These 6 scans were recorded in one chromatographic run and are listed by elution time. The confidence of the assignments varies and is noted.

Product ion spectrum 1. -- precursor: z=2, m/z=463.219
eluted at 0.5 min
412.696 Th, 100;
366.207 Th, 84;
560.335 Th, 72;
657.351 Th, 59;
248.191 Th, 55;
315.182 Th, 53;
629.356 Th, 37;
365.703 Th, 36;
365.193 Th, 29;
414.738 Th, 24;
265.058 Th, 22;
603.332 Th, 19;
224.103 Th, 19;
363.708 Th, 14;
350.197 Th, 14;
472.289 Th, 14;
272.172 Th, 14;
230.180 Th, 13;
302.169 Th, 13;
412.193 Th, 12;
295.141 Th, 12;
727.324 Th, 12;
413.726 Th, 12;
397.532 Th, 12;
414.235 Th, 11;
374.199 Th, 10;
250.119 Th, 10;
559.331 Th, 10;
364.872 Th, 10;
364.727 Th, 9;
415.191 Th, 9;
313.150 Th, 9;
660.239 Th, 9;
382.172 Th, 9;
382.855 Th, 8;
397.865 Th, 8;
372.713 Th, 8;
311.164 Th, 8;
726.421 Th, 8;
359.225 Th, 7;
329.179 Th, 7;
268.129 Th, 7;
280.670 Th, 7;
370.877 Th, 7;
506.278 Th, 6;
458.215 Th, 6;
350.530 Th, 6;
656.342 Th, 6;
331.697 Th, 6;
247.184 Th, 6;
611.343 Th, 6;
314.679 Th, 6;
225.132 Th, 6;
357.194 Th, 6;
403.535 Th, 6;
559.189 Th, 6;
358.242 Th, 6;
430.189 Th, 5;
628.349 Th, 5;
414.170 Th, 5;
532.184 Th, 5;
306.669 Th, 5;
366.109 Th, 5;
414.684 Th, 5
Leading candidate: TPS[Phospho]PSQPK[Label:2H(4)]
Confidence: fairly high
Other contenders: n/a
Fragment ions:
y2-H2O: 230.180
y2: 248.191
b3-H3PO4: 268.129
y5^2: 280.670
int. PSQ-H2O: 295.141
int. PSQ: 313.150
y6-H3PO4^2: 315.182
y3-H2O: 358.242
y3-NH3: 359.225
y7-H3PO4^2: 363.708
b3: 366.109
y7^2: 412.696
prec-H3PO4^2: 414.235
b5-H2O: 532.184
y5: 560.335
y6-H3PO4: 629.356
b6-H2O: 660.239
y6: 727.324

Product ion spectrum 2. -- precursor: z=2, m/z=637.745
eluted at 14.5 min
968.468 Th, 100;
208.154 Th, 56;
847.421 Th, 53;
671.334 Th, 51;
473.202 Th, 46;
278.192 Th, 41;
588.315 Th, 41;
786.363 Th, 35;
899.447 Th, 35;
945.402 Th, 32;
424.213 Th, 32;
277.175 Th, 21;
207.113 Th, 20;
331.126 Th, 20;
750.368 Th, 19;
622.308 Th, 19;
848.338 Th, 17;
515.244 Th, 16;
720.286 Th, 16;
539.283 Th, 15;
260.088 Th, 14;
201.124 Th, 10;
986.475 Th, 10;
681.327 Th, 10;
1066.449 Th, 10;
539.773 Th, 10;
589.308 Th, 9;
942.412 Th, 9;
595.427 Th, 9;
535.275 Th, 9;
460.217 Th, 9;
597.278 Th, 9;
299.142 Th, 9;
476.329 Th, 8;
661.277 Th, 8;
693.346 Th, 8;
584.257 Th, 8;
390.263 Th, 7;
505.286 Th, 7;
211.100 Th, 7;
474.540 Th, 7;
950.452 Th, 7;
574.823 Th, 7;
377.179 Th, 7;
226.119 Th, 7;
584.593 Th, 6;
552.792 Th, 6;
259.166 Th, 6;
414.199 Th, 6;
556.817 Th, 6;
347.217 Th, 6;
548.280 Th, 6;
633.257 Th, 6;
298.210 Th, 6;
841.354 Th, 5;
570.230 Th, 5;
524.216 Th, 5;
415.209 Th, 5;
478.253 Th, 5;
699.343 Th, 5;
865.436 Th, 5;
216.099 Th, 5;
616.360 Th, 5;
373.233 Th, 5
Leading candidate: SFTC[Carbamidomethyl]S[Phospho]SSAEGR[Label:13C(6)]
Confidence: very low
Other contenders: SFT[Phospho]C[Carbamidomethyl]SSSAEGR[Label:13C(6)] (very low); SFTC[Carbamidomethyl]SS[Phospho]SAEGR[Label:13C(6)] (very low); S[Phospho]FTC[Carbamidomethyl]SSSAEGR[Label:13C(6)] (very low)
The fragments leave the site open.
Fragment ions (first sequence):
a2: 207.113
y7-H3PO4: 681.327
y8-H3PO4: 841.354
y9-H3PO4: 942.412

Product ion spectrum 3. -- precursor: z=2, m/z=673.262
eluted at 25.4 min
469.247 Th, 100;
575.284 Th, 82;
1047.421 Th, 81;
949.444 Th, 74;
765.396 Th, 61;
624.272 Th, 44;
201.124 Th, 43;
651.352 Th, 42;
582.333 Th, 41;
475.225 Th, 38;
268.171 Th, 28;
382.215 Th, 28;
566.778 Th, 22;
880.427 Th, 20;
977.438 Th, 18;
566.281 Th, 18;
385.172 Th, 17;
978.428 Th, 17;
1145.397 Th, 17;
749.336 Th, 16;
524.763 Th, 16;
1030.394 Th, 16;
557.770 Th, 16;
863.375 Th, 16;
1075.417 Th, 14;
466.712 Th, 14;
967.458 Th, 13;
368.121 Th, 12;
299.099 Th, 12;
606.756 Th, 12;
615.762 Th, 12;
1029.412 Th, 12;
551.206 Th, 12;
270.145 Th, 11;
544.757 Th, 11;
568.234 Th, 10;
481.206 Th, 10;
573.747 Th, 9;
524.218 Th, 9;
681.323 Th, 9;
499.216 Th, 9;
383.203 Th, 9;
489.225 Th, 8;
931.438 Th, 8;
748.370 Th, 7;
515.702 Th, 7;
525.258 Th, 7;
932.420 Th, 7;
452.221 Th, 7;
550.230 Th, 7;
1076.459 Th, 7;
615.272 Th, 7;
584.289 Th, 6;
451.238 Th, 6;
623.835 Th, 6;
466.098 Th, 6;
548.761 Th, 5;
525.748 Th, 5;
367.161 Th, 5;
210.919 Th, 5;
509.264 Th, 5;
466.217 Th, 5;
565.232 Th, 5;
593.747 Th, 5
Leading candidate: TVS[Phospho]DNS[Phospho]LSNSR[Label:13C(6)]
Confidence: high
Other contenders: n/a
Fragment ions:
b2: 201.124
y2: 268.171
b3-H3PO4: 270.145
b3: 368.121
y3: 382.215
y7-H3PO4^2: 383.203
b4-H3PO4: 385.172
y4-H2O: 451.238
y4-NH3: 452.221
y4: 469.247
b5-H3PO4: 499.216
y9-H3PO4^2: 524.218
y10-H3PO4^2: 573.747
y5: 582.333
prec-H3PO4^2: 624.272
y6-H3PO4: 651.352
y6: 749.336
y7-H3PO4: 765.396
y7: 863.375
y8-H3PO4: 880.427
y9-H3PO4: 1047.421
y9: 1145.397

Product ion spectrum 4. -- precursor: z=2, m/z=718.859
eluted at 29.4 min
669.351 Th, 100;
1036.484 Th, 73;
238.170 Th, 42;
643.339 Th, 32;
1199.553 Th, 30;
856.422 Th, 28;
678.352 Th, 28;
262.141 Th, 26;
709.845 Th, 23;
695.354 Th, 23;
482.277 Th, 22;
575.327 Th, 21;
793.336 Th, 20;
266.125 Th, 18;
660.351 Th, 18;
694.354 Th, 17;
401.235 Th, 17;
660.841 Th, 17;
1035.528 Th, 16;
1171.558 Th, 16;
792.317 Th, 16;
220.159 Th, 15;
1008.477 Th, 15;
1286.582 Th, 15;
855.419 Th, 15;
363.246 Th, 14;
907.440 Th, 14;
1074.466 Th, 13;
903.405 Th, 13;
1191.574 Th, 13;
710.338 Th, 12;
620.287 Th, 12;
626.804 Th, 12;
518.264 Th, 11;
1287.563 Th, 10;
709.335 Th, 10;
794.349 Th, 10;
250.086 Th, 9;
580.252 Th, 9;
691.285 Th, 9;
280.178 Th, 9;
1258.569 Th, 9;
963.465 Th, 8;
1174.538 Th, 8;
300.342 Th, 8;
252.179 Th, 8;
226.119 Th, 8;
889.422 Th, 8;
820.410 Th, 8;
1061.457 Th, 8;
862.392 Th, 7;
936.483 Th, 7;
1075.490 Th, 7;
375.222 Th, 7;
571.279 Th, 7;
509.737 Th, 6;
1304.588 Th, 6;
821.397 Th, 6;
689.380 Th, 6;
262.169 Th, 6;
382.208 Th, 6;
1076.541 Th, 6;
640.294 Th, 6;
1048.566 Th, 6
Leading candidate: SIR[Label:13C(6)]PDNMSEYSK[Label:2H(4)]
Confidence: high
Other contenders: n/a
Fragment ions:
y2-H2O: 220.159
y2: 238.170
b3: 363.246
y3: 401.235
b9-H2O^2: 509.737
b5: 575.327
prec-NH3^2: 710.338
b7: 820.410
y7: 862.392
b8-H2O: 889.422
b8: 907.440
b9: 1036.484
y9: 1074.466
a10: 1171.558
b10: 1199.553
b11: 1286.582

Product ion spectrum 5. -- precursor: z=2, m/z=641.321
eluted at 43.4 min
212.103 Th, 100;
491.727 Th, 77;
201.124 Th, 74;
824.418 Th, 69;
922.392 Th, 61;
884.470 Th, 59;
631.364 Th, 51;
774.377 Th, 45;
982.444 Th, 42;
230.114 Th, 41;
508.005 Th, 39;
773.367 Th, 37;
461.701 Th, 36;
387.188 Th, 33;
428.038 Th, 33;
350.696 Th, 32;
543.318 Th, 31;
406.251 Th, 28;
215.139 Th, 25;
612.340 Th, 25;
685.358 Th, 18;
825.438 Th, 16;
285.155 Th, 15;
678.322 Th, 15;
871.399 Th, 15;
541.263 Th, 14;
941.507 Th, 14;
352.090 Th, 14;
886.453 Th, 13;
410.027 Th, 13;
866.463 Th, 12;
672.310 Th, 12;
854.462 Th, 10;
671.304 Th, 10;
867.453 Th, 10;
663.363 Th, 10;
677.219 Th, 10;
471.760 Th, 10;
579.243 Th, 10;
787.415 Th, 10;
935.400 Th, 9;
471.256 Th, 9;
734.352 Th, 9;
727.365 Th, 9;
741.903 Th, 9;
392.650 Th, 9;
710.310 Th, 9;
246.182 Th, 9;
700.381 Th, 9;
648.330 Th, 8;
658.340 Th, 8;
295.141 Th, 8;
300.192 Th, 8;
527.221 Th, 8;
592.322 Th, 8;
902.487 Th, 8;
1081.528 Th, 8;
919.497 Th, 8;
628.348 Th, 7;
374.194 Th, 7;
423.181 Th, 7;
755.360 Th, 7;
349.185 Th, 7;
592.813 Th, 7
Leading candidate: SIVPSS[Phospho]PQPQR[Label:13C(6)]
Confidence: high
Other contenders: n/a
Fragment ions:
b2: 201.124
b3: 300.192
y6-H3PO4^2: 350.696
int. PSS[Phospho]: 352.090
y3: 406.251
y8^2: 491.727
y9^2: 541.263
y5: 631.364
y6-H3PO4: 700.381
y7-H3PO4: 787.415
y8-H3PO4: 884.470
y8: 982.444

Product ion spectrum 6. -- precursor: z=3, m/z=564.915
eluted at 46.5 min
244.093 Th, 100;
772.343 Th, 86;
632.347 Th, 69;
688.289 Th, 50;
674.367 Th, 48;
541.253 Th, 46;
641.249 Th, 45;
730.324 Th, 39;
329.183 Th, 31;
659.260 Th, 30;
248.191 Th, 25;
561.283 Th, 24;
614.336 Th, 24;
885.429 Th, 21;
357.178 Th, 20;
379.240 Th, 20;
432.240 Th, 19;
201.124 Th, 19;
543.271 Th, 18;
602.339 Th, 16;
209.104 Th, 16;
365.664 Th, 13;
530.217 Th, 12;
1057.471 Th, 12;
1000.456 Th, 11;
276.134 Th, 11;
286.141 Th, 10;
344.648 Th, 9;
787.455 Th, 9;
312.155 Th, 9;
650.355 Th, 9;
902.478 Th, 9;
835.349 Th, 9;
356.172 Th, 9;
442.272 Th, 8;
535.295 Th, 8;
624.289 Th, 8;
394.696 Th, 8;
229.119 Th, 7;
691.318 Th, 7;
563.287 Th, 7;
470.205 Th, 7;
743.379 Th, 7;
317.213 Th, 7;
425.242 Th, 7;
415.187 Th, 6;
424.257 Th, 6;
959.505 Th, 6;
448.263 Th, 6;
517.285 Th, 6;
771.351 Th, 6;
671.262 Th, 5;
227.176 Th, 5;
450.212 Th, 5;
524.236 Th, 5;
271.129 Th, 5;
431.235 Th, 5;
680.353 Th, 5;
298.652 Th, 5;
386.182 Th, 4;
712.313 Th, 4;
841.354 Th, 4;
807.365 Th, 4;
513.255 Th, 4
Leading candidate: AHFNAM[Oxidation]FQPSS[Phospho]PTR[Label:13C(6)]
Confidence: fairly high
Other contenders: n/a
Fragment ions:
b2: 209.104
b5^2: 271.129
b6^2: 344.648
b3: 356.172
y6^2: 365.664
y3: 379.240
y4-H3PO4: 448.263
a5: 513.255
y5-H3PO4: 535.295
b5: 541.253
b6-CH4SO: 624.289
y6-H3PO4: 632.347
b6-NH3: 671.262
b6: 688.289
y6-H2O: 712.313
y6: 730.324
a7: 807.365
b7: 835.349
y7-NH3: 841.354

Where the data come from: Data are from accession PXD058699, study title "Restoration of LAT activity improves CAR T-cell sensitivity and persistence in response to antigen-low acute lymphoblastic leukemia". The biological material was derived from Homo sapiens. Recorded for this sample: strain: Jurkat (CD22BBz CAR clone) co-incubated with NALM6; material: cells; time: 15 min co-incubation; extract: phosphopeptides (TiO2 and Fe-NTA enrichment); fraction: high pH fraction 6. The protease used was trypsin. The mass spectrometer used was Q Exactive HF-X, with HCD as the fragmentation method.